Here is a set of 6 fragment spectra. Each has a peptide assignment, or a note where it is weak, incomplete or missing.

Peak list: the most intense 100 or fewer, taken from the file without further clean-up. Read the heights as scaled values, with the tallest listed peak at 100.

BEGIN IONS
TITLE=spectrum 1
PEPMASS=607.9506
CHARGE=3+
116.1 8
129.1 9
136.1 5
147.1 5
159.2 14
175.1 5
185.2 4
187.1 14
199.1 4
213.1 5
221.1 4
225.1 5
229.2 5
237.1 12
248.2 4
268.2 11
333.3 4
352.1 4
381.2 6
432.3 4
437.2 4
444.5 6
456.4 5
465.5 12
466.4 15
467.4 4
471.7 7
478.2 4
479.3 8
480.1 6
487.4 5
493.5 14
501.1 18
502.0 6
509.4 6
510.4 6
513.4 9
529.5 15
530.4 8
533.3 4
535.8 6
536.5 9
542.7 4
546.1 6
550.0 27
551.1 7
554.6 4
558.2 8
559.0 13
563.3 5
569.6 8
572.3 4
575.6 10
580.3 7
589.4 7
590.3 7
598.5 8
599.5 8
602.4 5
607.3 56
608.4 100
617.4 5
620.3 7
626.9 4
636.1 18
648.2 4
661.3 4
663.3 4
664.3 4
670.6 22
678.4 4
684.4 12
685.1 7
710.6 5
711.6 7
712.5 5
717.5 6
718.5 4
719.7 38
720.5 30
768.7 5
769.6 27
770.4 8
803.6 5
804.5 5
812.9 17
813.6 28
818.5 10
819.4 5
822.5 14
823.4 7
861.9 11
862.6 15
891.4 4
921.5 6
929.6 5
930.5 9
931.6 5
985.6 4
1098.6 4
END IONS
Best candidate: VSVVS(ph)PDHVSDSTVSAR (0.99)
Molecular formula: C72H121N22O31P | Matched intensity: 25% | From protein: CRACD-like protein (CRACDL, Q6NV74) | Species: Homo sapiens | Precursor neutral mass: 1820.830 Da
Fragment annotation: 719.7 [y13^2], 670.6 [y13-H3PO4^2], 636.1 [y12^2], 501.1 [b9^2], 812.9 [y16-H3PO4^2], 529.5 [y10^2], 822.5 [y8], 187.1 [b2], 159.2 [a2], 268.2 [b3-H2O], 861.9 [y16^2], 818.5 [y15^2], 575.6 [prec-H3PO4^3], 823.4 [y8 13C], 620.3 [y6], 921.5 [y9], 175.1 [y1], 533.3 [y5], 432.3 [y4], 333.3 [y3]

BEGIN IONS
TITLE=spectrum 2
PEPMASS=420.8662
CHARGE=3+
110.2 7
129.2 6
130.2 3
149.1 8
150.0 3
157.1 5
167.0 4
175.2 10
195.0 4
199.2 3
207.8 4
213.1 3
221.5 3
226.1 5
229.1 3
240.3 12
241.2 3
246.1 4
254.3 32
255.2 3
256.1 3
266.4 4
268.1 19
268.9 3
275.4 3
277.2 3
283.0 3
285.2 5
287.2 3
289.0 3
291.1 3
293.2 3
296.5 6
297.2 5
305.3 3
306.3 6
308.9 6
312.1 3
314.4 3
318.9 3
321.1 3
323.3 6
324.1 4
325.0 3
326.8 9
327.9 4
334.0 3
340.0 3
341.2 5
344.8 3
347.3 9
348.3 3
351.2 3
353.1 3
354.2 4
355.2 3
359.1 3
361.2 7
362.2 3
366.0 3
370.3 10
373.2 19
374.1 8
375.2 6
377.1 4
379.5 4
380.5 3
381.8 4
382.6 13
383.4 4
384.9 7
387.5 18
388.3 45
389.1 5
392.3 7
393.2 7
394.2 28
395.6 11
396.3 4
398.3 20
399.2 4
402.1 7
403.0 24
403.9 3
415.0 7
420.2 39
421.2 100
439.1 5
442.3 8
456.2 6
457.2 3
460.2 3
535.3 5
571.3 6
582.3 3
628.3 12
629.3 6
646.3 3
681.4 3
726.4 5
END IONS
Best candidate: RQLHGES(ph)PTR (0.99)
Molecular formula: C48H82N19O19P | Matched intensity: 23% | From protein: Regulating synaptic membrane exocytosis protein 2 (RIMS2, Q9UQ26) | Species: Homo sapiens | Precursor neutral mass: 1259.577 Da
Fragment annotation: 388.3 [prec-H3PO4^3], 398.3 [b3], 268.1 [b2-NH3 or b4^2], 373.2 [y3], 370.3 [a3], 175.2 [y1], 442.3 [y4-H3PO4], 361.2 [b6^2], 415.0 [prec-H2O^3], 110.2 [immonium H], 129.2 [a1], 285.2 [b2], 535.3 [b4], 726.4 [y6], 157.1 [y1-H2O], 399.2 [b3 13C]

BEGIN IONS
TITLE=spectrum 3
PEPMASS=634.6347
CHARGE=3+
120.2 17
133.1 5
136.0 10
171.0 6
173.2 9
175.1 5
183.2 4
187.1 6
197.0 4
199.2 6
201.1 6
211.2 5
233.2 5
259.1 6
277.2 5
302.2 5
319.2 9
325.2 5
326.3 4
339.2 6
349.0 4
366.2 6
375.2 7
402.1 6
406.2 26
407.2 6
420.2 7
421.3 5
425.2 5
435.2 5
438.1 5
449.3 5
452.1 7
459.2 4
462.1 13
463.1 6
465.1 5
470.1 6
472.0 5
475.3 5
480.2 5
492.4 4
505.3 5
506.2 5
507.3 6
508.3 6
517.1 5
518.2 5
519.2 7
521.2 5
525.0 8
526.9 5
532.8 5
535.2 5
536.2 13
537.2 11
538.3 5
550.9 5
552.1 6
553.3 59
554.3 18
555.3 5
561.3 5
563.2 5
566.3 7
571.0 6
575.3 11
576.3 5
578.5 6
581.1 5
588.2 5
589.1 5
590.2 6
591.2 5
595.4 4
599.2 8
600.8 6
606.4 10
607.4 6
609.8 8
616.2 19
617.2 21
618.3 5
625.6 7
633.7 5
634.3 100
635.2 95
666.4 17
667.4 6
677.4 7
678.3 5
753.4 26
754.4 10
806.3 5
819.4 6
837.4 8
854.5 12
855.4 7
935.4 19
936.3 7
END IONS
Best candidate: TPTS(ph)PLEELTSLFSSGR (0.60); T(ph)PTSPLEELTSLFSSGR (0.25); TPT(ph)SPLEELTSLFSSGR (0.10)
From protein: Neuronal tyrosine-phosphorylated phosphoinositide-3-kinase adapter 2 (NYAP2, Q9P242) | Species: Homo sapiens | Precursor neutral mass: 1900.882 Da
Fragment annotation, taking the likeliest candidate: 553.3 [y5], 753.4 [y7], 406.2 [y4], 935.4 [b8], 554.3 [y5 13C], 120.2 [immonium F], 666.4 [y6], 536.2 [a5 or y5-NH3], 854.5 [y8], 575.3 [b10^2], 754.4 [y7 13C], 319.2 [y3], 525.0 [b9^2], 837.4 [b8-H3PO4 or y8-NH3], 677.4 [b6], 936.3 [b8 13C], 407.2 [y4 13C], 667.4 [y6 13C], 199.2 [b2], 806.3 [b7], 302.2 [y3-NH3], 175.1 [y1], 475.3 [y9-H2O^2], 459.2 [b8-H2O^2]

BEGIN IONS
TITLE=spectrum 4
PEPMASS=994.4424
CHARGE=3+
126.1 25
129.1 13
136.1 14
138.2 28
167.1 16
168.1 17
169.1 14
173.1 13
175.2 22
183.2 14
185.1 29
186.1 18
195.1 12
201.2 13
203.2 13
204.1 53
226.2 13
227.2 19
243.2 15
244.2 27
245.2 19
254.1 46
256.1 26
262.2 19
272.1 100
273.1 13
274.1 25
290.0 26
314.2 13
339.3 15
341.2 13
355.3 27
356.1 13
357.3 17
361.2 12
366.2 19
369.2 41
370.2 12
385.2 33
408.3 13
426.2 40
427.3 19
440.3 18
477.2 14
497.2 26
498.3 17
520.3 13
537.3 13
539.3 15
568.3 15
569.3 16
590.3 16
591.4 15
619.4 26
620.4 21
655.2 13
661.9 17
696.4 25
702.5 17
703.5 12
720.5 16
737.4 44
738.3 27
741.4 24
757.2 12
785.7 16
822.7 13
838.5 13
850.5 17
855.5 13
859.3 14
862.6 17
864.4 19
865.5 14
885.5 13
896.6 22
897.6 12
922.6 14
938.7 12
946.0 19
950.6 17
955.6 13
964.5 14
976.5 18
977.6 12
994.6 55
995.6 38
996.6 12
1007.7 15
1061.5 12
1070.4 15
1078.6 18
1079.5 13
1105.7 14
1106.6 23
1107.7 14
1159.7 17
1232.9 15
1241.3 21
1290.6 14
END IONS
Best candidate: DSSLPGDLHVTSGPES(ph)PFNNIFNDVDK (0.65); DSSLPGDLHVT(ph)SGPESPFNNIFNDVDK (0.15); DSSLPGDLHVTS(ph)GPESPFNNIFNDVDK (0.15)
From protein: Serine/threonine-protein kinase LMTK2 (LMTK2, Q8IWU2) | Species: Homo sapiens | Precursor neutral mass: 2980.305 Da
Fragment annotation, taking the likeliest candidate: 272.1 [b3-H2O], 737.4 [y6], 369.2 [y6^2], 385.2 [b4-H2O], 185.1 [b2-H2O], 738.3 [y6 13C], 244.2 [y2-H2O], 290.0 [b3], 262.2 [y2], 1078.6 [y9], 850.5 [y7], 590.3 [y5], 539.3 [b6-H2O], 964.5 [y8], 1079.5 [y9 13C], 203.2 [b2], 129.1 [y1-H2O], 361.2 [y3]

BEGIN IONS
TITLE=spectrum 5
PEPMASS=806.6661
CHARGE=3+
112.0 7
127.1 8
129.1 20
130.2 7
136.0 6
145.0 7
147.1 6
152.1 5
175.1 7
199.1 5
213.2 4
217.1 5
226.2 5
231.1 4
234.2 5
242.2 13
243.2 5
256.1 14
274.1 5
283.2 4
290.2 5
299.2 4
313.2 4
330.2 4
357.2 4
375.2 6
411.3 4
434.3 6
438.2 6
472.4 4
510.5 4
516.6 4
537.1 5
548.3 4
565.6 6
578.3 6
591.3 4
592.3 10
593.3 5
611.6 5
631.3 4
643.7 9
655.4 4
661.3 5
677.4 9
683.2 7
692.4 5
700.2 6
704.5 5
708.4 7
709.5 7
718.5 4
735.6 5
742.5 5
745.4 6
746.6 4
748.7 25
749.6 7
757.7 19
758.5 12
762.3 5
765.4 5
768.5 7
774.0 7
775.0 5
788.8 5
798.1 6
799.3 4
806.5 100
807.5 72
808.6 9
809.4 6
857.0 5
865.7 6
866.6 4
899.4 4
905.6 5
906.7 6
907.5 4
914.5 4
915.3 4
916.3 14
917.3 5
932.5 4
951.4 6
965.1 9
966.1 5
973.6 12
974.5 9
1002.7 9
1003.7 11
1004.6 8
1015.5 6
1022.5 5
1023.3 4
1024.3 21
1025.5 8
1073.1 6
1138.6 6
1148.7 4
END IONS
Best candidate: GSETDTDSEIHESAS(ph)DKDSLSK (0.75); GSETDTDSEIHES(ph)ASDKDSLSK (0.15); GSETDTDSEIHESASDKDS(ph)LSK (0.05)
From protein: Protein PRRC2C (PRRC2C, Q9Y520) | Species: Homo sapiens | Precursor neutral mass: 2416.976 Da
Fragment annotation, taking the likeliest candidate: 748.7 [y13^2], 129.1 [y1-H2O], 256.1 [b3-H2O], 973.6 [y18-H3PO4^2], 643.7 [y17^3 or y12-H3PO4^2], 965.1 [y17^2], 677.4 [y6], 127.1 [b2-H2O], 145.0 [b2], 774.0 [prec-H3PO4^3], 375.2 [b4], 1073.1 [y19^2], 434.3 [y4], 147.1 [y1], 234.2 [y2], 1022.5 [y18^2], 274.1 [b3], 857.0 [y15^2], 692.4 [y12^2], 357.2 [b4-H2O], 591.3 [b6], 914.5 [y16^2], 932.5 [y9-H3PO4]

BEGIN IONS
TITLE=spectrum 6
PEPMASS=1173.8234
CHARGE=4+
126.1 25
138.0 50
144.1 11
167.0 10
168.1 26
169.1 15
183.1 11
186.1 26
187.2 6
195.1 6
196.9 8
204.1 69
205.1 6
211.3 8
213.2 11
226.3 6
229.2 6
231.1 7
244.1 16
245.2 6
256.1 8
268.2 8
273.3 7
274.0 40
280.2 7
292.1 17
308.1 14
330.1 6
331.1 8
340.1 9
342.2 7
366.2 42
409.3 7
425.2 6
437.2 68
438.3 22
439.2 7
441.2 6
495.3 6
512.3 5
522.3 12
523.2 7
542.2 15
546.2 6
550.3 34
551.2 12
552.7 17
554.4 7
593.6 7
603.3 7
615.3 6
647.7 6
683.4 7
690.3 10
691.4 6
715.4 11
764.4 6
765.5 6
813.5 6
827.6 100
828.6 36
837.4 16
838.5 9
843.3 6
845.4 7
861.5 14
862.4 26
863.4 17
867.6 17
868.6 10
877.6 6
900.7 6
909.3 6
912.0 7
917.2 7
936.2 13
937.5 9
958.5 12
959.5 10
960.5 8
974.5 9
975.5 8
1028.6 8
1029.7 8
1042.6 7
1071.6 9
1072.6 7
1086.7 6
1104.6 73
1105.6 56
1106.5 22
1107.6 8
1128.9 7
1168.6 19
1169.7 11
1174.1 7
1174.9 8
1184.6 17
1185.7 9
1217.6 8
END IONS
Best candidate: no reliable match
Precursor neutral mass: 4691.264 Da

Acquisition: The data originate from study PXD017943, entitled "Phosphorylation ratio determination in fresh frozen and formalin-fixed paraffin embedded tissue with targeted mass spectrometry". In terms of species, the sample is from Homo sapiens. Data were collected on Orbitrap Fusion Lumos. Fragment masses are of low resolution, good to about 0.5 m/z.